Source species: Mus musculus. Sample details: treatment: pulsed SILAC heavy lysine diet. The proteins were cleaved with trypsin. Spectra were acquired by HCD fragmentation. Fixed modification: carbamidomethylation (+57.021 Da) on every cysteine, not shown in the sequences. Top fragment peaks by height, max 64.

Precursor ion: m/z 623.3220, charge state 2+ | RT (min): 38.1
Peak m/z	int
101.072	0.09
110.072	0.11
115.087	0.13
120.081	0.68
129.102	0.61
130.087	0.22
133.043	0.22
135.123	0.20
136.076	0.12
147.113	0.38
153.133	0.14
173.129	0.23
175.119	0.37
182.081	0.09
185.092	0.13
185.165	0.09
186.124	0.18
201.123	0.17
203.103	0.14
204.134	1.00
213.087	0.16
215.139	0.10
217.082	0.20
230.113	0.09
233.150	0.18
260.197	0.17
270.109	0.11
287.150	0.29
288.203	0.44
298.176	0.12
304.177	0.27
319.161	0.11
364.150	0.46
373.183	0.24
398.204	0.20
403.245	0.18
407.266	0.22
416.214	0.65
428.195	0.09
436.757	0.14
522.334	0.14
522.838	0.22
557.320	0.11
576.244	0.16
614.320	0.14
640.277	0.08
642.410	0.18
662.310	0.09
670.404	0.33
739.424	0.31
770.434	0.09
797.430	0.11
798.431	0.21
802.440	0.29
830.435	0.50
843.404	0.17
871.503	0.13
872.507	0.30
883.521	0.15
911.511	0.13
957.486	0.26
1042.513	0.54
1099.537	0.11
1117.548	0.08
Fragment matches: 147.113: y1 +K; 204.134: y2 +G; 319.161: y3 +D; 416.214: y4 +P; 576.244: y5 +C; 843.404: y8 +PGL; 304.177: b2 +FR; 403.245: b3 +V; 557.320: b5 +PG; 670.404: b6 +L; 830.435: b7 +C; 1042.513: b9 +PD; 1099.537: b10 +G; 129.102: y1-H2O; 130.087: y1-NH3; 186.124: y2-H2O; 398.204: y4-H2O; 287.150: b2-NH3; 642.410: a6; 802.440: a7; 614.320: precursor-H2O++; 185.092: int(PD-CO); 213.087: int(PD); 270.109: int(PDG); 428.195: int(PGLC); 640.277: int(PGLCPD); 120.081: imm. F; 133.043: imm. C(cam)
Interpretation: FRVPGLCPDGK
ID confidence: very strong
Modifications: only the fixed ones
Molecular formula: C55H88N16O15S
Error: -3.3 ppm
Matched intensity: 56%
Cleavages seen: 8 of 10
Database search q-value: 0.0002
Source protein: Cartilage intermediate layer protein 1 (Cilp, Q66K08)
Position in protein: 262-272
Organism: Mus musculus